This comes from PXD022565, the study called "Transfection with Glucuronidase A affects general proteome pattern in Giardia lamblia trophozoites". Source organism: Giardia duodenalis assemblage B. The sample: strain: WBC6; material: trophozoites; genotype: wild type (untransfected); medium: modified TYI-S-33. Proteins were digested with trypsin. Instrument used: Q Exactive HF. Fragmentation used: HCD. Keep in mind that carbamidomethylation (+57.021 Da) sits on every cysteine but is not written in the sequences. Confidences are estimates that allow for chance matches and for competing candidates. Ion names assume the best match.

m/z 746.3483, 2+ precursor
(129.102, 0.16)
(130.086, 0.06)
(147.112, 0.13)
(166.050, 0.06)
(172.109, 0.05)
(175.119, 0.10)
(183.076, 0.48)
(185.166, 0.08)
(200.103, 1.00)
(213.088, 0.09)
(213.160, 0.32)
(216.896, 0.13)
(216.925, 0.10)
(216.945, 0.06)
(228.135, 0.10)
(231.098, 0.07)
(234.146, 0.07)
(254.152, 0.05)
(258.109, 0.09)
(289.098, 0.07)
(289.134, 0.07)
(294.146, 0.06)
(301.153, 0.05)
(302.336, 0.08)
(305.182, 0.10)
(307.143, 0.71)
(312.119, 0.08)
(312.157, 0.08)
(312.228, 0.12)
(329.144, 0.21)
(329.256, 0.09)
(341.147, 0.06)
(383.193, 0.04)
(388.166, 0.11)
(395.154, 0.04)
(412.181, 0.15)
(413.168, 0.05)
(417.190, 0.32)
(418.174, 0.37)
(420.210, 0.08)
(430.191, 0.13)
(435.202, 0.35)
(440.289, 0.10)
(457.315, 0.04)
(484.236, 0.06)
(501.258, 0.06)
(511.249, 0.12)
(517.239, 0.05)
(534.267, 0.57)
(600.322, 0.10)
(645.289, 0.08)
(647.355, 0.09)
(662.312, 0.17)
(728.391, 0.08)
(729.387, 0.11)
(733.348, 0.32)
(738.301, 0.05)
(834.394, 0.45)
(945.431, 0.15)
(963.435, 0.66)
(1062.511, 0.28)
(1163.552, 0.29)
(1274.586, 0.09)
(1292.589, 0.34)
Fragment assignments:
y1	147.112
y2	234.146
y3	305.182
y4	420.210
y6	662.312
y7	733.348
y8	834.394
y9	963.435
y10	1062.511
y11	1163.552
y12	1292.589
b2	200.103
b3	329.144
b4	430.191
y1-18	129.102
y1-17	130.086
y6-17	645.289
y9-18	945.431
y12-18	1274.586
b2-17	183.076
b3-17	312.119
b4-18	412.181
b4-17	413.168
b5-18	511.249
a2	172.109
a3	301.153
int ET-18	213.088
int ET	231.098
int QE	258.109
Best match: AQETVETAQNDASK - 99%
PTMs: none; Elemental formula: C59H98N18O27; Monoisotopic mass: 1490.6849 Da; Error: -1.9 ppm; Matched intensity: 55%; Order taken from the database: A1-Q2, Q9-N10